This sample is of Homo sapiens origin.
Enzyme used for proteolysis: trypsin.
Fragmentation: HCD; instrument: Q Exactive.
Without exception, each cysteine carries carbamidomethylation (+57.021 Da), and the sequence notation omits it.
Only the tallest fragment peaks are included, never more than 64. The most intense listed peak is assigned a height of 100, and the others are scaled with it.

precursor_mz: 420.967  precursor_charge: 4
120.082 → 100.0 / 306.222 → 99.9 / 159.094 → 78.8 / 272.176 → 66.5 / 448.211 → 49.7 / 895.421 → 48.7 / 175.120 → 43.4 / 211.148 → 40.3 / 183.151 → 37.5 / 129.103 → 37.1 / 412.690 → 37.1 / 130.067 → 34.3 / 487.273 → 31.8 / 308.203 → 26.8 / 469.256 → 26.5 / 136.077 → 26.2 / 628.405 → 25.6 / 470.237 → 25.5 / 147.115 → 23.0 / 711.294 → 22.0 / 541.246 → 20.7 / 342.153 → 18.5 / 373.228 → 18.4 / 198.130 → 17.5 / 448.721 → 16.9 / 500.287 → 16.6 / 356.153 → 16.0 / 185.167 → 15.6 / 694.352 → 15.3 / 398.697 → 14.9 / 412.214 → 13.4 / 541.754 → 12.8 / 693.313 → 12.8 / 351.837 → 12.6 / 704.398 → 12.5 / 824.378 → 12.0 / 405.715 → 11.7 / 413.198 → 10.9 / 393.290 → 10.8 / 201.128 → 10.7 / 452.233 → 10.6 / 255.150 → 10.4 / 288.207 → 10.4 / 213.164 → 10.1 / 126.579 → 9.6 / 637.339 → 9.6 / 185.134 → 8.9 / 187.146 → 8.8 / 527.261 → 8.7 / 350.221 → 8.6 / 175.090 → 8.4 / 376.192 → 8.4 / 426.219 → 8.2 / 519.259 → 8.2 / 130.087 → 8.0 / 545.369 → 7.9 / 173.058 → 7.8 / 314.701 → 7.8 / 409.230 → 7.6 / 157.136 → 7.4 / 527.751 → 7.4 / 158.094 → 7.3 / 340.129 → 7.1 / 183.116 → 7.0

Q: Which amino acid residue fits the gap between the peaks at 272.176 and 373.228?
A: The two peaks differ by 101.052; this matches threonine (T), residue mass 101.048.

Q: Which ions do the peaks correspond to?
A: 120.082 -> imm. F, 158.094 -> y1-NH3, 159.094 -> imm. W, 175.120 -> y1, 255.150 -> y2-NH3, 272.176 -> y2, 340.129 -> b3, 356.153 -> b6²⁺, 373.228 -> y3, 412.690 -> b7²⁺, 448.211 -> b8²⁺, 469.256 -> y4-H2O, 470.237 -> y4-NH3, 487.273 -> y4, 541.246 -> b9²⁺, 711.294 -> b6, 824.378 -> b7, 895.421 -> b8

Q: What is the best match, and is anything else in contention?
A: DSHFSHLAWINTPR
Conf.: 99%
Other candidates: none

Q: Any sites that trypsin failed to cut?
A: No missed cleavages.

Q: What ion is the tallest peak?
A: Ion: imm. F. m/z: 120.082. Corresponds to the immonium ion of phenylalanine.